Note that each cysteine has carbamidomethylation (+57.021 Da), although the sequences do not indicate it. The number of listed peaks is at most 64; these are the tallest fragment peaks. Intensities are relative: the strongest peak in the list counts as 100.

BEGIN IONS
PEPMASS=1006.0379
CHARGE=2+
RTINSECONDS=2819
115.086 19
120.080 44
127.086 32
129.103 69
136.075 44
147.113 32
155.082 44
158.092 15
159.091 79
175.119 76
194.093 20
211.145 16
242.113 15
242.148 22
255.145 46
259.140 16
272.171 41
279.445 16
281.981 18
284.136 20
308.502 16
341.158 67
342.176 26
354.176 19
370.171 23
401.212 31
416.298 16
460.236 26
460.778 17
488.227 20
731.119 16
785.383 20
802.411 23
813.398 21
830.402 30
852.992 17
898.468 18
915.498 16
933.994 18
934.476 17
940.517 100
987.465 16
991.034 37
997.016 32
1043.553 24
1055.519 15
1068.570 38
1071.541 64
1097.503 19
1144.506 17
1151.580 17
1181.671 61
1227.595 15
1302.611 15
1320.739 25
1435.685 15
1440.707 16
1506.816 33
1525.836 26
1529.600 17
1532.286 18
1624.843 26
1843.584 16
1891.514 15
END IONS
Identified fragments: 175.119 y1, 272.171 y2, 940.517 y9, 1068.570 y10, 1181.671 y11, 155.082 b2, 341.158 b3, 488.227 b4, 830.402 b6, 1071.541 b8, 1440.707 b12, 158.092 y1-NH3, 255.145 y2-NH3, 342.176 y3-NH3, 1320.739 y12-NH3, 1506.816 y13-NH3, 813.398 b6-NH3, 1151.580 b9-NH3, 127.086 a2, 460.236 a4, 802.411 a6, 1043.553 a8, 997.016 p-H2O 2+, 242.113 int. PSG, 242.148 int. LQ, 284.136 int. PW, 370.171 int. QPSG, 120.080 imm. F, 159.091 imm. W
Matches:
  GPWFWRLQPSGQLVSPR - 0.99
Molecular formula: C95H139N27O22
Calculated monoisotopic mass: 2010.0588 Da
Error: +1.2 ppm
Bonds covered: 9 of 16
Stretches of unproven order: G1-P2, W5-R6, P9-Q12, L13-S15

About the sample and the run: Recorded for this sample: run type: standard. Frag. method: HCD. These are synthetic peptides, not a digest.